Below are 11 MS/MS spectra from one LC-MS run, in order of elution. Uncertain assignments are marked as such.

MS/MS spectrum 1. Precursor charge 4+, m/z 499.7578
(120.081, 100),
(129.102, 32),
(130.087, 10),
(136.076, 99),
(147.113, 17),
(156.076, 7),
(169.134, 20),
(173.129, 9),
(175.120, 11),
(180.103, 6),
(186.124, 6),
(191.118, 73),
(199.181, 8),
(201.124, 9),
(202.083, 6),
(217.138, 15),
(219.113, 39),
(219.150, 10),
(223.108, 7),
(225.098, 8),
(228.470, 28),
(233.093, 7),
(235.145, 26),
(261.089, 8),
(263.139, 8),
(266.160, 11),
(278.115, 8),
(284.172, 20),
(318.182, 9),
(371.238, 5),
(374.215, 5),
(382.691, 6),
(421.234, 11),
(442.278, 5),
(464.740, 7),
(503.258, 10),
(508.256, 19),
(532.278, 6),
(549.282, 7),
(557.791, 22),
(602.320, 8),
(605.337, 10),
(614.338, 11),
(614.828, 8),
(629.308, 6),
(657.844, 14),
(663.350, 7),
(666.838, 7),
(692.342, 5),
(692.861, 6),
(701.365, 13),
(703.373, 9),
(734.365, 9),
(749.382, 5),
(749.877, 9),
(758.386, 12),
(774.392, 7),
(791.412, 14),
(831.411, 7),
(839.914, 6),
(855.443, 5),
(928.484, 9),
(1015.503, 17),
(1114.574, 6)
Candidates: {"AFVYNSSLVSHQEIHHK": "99%"}
Marked peaks:
147.113,y1
284.172,y2
421.234,y3
663.350,y5
791.412,y6
928.484,y7
464.740,y7(2+)
1015.503,y8
508.256,y8(2+)
1114.574,y9
557.791,y9(2+)
614.338,y10(2+)
657.844,y11(2+)
701.365,y12(2+)
758.386,y13(2+)
839.914,y14(2+)
219.113,b2
318.182,b3
129.102,y1-H2O
130.087,y1-NH3
266.160,y2-H2O
774.392,y6-NH3
549.282,y9-NH3(2+)
605.337,y10-H2O(2+)
692.861,y12-NH3(2+)
749.382,y13-H2O(2+)
749.877,y13-NH3(2+)
831.411,y14-NH3(2+)
191.118,a2
173.129,internal SL-CO
201.124,internal SL
202.083,internal NS
225.098,internal SH
235.145,internal VY-CO
263.139,internal VY
278.115,internal YN
120.081,Imm-F
136.076,Imm-Y
Probably mixed in: YPRDPYTVEQAR, 3+, precursor 498.92. Ions: y1 175.120, y3 374.215, y4 503.258, b5 629.308, y6 703.373

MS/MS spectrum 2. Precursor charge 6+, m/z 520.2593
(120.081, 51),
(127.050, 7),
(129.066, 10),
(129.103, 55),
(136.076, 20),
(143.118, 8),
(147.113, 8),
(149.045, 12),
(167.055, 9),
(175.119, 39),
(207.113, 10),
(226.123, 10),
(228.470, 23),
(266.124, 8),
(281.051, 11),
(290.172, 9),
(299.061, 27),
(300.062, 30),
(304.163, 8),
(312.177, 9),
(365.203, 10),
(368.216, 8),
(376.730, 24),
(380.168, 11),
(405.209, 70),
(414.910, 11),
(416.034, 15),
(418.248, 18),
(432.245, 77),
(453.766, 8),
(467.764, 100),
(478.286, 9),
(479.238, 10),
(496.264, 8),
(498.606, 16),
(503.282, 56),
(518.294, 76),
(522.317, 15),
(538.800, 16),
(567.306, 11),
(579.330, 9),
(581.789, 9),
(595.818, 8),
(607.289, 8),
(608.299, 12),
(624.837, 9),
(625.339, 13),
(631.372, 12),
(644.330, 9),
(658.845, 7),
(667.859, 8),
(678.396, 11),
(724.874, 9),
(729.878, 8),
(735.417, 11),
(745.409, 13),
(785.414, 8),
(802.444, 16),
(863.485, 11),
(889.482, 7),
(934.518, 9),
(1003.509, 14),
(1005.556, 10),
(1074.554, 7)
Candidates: {"HQNVQLPREGQEDQGLTKDYGNSPLHR": "90%"}
Marked peaks:
175.119,y1
312.177,y2
522.317,y4
266.124,b2
380.168,b3
479.238,b4
607.289,b5
644.330,b11(2+)
136.076,Imm-Y
Probably mixed in: RAHLTVGQAAAGGSGNLLTER, 4+, precursor 520.53. Ions: y2 304.163, b3 365.203, y3 405.209, b4 478.286, y4 518.294, y5 631.372, y7 802.444, b8 863.485, b9 934.518, b10 1005.556, y11 1074.554

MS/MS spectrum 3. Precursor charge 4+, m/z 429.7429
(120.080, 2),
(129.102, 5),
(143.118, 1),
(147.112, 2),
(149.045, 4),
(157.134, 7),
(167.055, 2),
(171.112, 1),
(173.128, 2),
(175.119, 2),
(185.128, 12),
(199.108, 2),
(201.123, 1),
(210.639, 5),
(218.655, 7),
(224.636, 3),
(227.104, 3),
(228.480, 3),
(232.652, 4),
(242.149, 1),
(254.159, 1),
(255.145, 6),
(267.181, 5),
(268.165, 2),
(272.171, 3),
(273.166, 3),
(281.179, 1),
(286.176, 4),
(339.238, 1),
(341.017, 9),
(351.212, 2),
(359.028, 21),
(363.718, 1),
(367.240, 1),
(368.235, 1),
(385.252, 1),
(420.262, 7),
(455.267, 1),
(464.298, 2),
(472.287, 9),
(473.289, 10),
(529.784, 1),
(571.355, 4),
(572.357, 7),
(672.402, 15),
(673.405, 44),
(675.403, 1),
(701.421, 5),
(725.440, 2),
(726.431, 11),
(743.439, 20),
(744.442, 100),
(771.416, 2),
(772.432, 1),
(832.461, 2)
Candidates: {"LPRPPPPEMPESLKK": "90%"}
Marked peaks:
147.112,y1
701.421,y6
351.212,y6(2+)
832.461,y7
529.784,y9(2+)
367.240,b3
464.298,b4
232.652,b4(2+)
281.179,b5(2+)
129.102,y1-H2O
175.119,b3-H2O(2+)
272.171,b5-H2O(2+)

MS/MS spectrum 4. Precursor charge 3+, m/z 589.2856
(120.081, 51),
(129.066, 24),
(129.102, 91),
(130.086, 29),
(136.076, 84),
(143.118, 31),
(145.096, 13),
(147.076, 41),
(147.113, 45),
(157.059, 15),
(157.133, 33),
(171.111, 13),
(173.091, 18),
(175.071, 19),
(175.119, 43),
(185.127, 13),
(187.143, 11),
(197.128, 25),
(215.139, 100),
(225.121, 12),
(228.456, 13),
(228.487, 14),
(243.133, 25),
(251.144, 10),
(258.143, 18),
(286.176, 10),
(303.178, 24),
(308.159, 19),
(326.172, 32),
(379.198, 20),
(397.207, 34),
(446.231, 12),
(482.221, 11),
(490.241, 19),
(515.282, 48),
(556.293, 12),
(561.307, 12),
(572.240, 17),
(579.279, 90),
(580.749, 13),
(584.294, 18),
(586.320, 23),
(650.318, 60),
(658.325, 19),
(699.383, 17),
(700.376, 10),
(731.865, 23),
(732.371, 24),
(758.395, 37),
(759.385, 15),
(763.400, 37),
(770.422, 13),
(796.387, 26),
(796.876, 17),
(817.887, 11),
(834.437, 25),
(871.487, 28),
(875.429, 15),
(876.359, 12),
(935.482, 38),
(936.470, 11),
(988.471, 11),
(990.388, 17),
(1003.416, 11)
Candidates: {"SSEFYRVTTEQYQK": "90%"}
Marked peaks:
147.113,y1
796.387,y6
658.325,y10(2+)
731.865,y11(2+)
175.071,b2
129.102,y1-H2O
130.086,y1-NH3
258.143,y2-NH3
490.241,y8-NH3(2+)
157.059,b2-H2O
147.076,a2
120.081,Imm-F
136.076,Imm-Y
732.371,y11(2+)+i

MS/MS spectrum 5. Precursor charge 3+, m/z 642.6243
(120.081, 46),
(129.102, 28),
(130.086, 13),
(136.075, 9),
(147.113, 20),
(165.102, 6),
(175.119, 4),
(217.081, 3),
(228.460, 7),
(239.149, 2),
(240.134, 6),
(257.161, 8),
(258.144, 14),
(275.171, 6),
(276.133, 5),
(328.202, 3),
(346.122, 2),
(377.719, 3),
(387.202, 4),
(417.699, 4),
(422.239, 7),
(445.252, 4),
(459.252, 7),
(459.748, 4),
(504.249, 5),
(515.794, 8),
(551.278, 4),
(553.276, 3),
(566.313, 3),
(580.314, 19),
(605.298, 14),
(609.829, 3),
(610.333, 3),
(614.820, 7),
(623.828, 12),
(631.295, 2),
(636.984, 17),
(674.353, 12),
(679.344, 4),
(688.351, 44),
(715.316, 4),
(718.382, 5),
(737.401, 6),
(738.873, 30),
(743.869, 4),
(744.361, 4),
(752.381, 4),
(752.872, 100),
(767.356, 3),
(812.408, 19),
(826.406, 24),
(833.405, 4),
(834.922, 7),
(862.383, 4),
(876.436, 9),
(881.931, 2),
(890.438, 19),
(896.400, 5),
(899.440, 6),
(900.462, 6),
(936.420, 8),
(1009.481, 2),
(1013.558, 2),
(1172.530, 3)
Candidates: {"FSHQASGFQCDLTTNNR": "90%"}
Marked peaks:
175.119,y1
504.249,y4
605.298,y5
718.382,y6
833.405,y7
936.420,y8
715.316,b7
862.383,b8
120.081,Imm-F
Probably mixed in: RREQLAYLESEEFQK, 3+, precursor 642.66. Ions: y1 147.113, y2 275.171, y3 422.239, y4 551.278, y6 767.356, y7 896.400, y8 1009.481

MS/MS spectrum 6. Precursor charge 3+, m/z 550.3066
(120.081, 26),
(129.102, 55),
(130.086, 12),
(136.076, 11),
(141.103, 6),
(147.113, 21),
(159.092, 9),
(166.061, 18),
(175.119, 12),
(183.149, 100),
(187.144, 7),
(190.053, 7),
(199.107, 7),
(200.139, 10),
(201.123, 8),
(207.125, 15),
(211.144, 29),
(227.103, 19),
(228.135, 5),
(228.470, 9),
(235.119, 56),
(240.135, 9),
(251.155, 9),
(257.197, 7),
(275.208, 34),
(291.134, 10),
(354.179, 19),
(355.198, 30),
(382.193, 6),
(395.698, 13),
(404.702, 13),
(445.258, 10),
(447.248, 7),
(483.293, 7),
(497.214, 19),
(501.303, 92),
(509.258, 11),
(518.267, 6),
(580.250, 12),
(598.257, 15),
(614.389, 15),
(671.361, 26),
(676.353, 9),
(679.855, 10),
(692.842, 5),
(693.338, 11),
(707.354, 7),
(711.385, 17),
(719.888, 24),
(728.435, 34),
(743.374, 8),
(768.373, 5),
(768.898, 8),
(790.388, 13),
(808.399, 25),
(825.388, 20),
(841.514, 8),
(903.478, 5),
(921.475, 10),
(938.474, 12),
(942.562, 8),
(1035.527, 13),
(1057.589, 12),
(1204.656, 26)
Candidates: {"GPGFKYASNLPGSLLK": "75%", "GPGFKYASLNPGSLLK": "15%"}
These differ by one swap of neighbours.
Marked peaks (first sequence):
147.113,y1
187.144,y3(2+)
614.389,y6
841.514,y8
808.399,b8
404.702,b8(2+)
1035.527,b10
518.267,b10(2+)
129.102,y1-H2O
130.086,y1-NH3
790.388,b8-H2O
395.698,b8-H2O(2+)
509.258,b10-H2O(2+)
120.081,Imm-F
136.076,Imm-Y

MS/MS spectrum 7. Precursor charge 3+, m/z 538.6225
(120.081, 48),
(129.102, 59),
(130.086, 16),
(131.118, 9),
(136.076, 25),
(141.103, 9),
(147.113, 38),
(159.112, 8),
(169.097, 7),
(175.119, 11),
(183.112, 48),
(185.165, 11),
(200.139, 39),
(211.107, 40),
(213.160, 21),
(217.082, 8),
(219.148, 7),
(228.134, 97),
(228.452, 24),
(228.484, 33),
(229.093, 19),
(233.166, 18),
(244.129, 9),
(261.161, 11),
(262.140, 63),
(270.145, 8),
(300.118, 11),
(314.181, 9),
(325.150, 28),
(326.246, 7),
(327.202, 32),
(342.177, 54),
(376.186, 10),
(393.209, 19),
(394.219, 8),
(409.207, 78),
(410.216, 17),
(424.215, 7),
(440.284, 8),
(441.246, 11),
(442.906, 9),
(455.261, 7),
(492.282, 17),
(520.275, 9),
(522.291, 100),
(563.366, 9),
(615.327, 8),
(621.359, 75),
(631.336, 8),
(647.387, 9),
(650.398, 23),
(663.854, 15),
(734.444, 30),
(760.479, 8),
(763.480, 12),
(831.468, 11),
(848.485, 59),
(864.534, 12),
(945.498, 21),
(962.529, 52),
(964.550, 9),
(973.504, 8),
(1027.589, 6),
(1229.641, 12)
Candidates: {"VSTPSDYTLSFLKR": "99%"}
Marked peaks:
175.119,y1
563.366,y4
650.398,y5
763.480,y6
864.534,y7
1027.589,y8
1229.641,y10
615.327,y10(2+)
663.854,y11(2+)
442.906,y11(3+)
200.139,y3-NH3(2+)
169.097,b2-H2O
270.145,b3-H2O
159.112,a2
120.081,Imm-F
136.076,Imm-Y

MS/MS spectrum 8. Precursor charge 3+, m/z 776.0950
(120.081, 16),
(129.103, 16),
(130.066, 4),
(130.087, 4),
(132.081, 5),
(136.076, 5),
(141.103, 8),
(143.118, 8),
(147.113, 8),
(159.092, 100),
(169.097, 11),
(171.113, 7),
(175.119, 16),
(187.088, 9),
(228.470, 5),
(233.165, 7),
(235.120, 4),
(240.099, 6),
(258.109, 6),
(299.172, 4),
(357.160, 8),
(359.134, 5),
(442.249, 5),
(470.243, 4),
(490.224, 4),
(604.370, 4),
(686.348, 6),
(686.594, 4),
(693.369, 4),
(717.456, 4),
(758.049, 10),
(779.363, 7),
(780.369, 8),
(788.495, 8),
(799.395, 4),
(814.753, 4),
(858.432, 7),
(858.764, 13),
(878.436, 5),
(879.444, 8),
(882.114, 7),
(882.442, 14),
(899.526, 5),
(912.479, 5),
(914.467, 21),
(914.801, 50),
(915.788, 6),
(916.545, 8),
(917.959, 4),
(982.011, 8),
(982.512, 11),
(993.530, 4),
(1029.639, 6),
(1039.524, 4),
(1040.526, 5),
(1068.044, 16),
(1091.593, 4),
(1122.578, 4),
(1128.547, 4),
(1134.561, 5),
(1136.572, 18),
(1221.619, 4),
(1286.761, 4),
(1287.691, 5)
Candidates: {"VAQEKDQLQEQLQALKESLK": "90%"}
Marked peaks:
147.113,y1
604.370,y5
717.456,y6
788.495,y7
916.545,y8
1029.639,y9
171.113,b2
299.172,b3
799.395,b7
912.479,b8
1040.526,b9
129.103,y1-H2O
130.087,y1-NH3
899.526,y8-NH3
982.011,b17-NH3(2+)
143.118,a2
982.512,b17-NH3(2+)+i

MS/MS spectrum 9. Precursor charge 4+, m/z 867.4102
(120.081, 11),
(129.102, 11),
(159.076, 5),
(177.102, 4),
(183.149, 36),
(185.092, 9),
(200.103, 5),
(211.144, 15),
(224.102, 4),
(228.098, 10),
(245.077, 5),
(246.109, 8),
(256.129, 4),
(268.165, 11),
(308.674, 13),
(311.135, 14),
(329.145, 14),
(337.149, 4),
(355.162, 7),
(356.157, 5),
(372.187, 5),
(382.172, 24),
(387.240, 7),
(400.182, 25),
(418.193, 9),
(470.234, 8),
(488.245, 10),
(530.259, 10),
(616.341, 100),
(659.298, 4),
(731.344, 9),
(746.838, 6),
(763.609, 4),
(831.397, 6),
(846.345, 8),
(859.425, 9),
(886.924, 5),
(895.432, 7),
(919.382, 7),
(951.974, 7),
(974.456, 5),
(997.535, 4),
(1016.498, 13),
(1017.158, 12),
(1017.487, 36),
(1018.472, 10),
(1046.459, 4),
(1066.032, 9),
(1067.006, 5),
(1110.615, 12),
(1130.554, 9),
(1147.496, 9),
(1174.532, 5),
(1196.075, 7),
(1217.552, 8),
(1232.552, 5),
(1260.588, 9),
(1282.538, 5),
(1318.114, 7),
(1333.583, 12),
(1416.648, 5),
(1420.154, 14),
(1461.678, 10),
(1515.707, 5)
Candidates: {"SGTTAPLGFDEMEVEIQTVKTEEDQDPRTDK": "99%"}
Marked peaks:
616.341,y5
308.674,y5(2+)
859.425,y7
974.456,y8
1232.552,y10
1333.583,y11
1461.678,y12
731.344,y12(2+)
831.397,y14(2+)
895.432,y15(2+)
951.974,y16(2+)
1016.498,y17(2+)
1066.032,y18(2+)
1130.554,y19(2+)
1196.075,y20(2+)
1260.588,y21(2+)
1318.114,y22(2+)
1420.154,y24(2+)
1017.158,y26(3+)
246.109,b3
418.193,b5
129.102,y1-H2O
886.924,y15-NH3(2+)
228.098,b3-H2O
329.145,b4-H2O
400.182,b5-H2O
159.076,internal GT
183.149,internal PL-CO
211.144,internal PL
245.077,internal DE
268.165,internal PLG
470.234,internal DPRT
530.259,internal PLGFD
120.081,Imm-F
1017.487,y26(3+)+i

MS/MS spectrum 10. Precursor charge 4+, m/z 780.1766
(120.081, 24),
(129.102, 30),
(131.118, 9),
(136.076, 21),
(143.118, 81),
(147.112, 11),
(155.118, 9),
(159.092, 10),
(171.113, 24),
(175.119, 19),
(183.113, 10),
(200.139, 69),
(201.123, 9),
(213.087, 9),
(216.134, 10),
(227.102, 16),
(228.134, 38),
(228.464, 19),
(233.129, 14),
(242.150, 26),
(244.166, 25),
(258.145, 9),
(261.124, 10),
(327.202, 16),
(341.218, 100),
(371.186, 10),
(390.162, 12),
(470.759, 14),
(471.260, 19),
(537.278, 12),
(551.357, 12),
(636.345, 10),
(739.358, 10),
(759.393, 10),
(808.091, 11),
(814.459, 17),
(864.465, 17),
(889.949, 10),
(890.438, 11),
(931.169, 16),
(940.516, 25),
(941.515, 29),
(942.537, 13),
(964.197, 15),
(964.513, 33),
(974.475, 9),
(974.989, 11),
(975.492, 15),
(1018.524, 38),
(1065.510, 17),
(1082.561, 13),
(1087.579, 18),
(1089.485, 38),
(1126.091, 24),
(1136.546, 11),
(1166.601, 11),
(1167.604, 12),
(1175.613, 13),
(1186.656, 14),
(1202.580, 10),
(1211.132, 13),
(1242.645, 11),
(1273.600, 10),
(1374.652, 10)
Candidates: {"NLVSLGLAVSKPDMISHLENGKGPWVTVR": "90%"}
Marked peaks:
175.119,y1
814.459,y7
942.537,y8
1242.645,y11
1018.524,y18(2+)
1082.561,y19(2+)
1126.091,y20(2+)
1175.613,y21(2+)
1211.132,y22(2+)
864.465,y24(3+)
931.169,y26(3+)
964.197,y27(3+)
228.134,b2
327.202,b3
1166.601,y21-H2O(2+)
200.139,a2
242.150,internal GLA
258.145,internal SLG
341.218,internal GLAV
159.092,Imm-W

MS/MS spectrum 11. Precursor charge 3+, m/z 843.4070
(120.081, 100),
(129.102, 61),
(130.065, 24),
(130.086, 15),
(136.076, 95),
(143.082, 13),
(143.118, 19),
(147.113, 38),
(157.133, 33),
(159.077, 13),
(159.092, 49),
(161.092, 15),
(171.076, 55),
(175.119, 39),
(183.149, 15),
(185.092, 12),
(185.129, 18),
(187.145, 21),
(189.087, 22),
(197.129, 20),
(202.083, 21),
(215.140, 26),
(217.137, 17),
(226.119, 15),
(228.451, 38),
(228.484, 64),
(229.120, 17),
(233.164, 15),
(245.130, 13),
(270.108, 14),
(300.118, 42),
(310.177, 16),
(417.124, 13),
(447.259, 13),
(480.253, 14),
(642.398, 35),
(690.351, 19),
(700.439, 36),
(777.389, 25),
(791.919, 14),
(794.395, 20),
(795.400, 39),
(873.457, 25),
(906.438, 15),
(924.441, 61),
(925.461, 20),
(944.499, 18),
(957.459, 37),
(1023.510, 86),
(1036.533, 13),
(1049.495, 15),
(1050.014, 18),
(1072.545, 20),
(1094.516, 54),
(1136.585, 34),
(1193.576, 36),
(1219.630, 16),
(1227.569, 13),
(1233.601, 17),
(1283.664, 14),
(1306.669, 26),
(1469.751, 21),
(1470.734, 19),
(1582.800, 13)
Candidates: {"STEIDDGEVLYLVHYYGWNVR": "99%"}
Marked peaks:
175.119,y1
794.395,y6
957.459,y7
1094.516,y8
1193.576,y9
1306.669,y10
1469.751,y11
1582.800,y12
791.919,y12(2+)
1049.495,y17(2+)
189.087,b2
925.461,y15-H2O(2+)
171.076,b2-H2O
300.118,b3-H2O
777.389,b14-H2O(2+)
161.092,a2
417.124,internal DDGE
136.076,Imm-Y
159.092,Imm-W

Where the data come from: The sample is from Homo sapiens. Nuclear extracts (5 mg) immunoprecipitated with mNeonGreen-Trap magnetic agarose beads, on-bead trypsin/LysC digestion, C18 StageTip desalting; label-free nanoLC-MS/MS on Orbitrap Exploris 480. The sample: strain: HEK-293T; material: nuclear extract; extract: mNeonGreen-Trap immunoprecipitation. The proteins were cleaved with trypsin. Note that the data were acquired on Orbitrap Exploris 480 with HCD fragmentation.